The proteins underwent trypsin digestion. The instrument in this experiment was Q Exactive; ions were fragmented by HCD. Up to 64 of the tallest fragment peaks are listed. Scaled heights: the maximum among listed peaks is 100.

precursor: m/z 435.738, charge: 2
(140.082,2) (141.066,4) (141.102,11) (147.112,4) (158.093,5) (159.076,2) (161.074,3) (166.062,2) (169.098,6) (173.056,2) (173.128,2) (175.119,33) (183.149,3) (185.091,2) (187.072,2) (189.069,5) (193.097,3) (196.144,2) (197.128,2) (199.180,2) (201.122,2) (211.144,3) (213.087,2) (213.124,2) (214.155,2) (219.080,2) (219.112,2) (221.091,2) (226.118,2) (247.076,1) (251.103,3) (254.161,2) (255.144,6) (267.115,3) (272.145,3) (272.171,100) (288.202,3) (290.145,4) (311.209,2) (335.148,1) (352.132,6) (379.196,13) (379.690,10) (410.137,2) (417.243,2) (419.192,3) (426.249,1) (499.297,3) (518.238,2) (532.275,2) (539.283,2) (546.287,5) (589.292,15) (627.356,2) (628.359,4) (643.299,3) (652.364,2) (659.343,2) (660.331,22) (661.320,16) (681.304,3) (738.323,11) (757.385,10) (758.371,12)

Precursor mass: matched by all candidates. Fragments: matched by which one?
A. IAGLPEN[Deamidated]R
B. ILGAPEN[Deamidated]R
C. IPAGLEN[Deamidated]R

Answer: C

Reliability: 0.99
Fragment annotation:
y1-NH3	158.093
y1	175.119
a2	183.149
b2	211.144
int PAG	226.118
y2	290.145
y7 2+	379.196
y3	419.192
y4	532.275
y5	589.292
y6-NH3	643.299
y6	660.331
y7	757.385